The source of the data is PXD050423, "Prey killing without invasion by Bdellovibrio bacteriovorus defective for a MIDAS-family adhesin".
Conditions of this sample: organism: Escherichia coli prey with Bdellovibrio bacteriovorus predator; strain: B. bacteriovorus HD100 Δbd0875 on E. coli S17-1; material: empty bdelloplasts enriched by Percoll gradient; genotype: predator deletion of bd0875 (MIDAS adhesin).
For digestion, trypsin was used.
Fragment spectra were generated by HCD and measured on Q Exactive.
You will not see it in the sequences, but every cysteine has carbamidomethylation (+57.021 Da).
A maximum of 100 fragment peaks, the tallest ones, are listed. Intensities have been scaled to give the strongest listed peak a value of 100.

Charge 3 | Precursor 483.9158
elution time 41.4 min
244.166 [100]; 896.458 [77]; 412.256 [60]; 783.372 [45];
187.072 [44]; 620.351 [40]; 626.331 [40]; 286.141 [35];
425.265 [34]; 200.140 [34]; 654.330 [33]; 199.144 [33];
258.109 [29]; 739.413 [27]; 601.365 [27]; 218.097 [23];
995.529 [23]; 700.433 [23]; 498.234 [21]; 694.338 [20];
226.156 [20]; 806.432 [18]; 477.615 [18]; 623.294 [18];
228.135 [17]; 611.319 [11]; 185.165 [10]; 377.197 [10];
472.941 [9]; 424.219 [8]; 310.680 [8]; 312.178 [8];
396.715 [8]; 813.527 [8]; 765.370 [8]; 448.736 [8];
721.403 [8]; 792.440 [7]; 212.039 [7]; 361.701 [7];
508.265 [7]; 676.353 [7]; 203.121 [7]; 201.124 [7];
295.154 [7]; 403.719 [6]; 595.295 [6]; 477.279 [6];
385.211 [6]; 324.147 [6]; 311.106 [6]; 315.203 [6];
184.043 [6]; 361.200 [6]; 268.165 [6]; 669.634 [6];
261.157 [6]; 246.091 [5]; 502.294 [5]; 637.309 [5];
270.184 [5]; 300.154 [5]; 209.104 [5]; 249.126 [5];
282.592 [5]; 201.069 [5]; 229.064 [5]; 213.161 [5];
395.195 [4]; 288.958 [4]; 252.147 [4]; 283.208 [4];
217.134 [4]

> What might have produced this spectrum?
NMVADLWHAPAPK
Confidence: 99%
Other possibilities: -

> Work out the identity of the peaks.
{"a2": 218.097, "y2-H2O": 226.156, "b2-NH3": 229.064, "y2": 244.166, "b2": 246.091, "internal VAD": 286.141, "internal ADL": 300.154, "y6++": 310.680, "y3": 315.203, "internal HAPA": 377.197, "y7++": 403.719, "y4": 412.256, "internal LWHA": 508.265, "y6": 620.351, "y7": 806.432}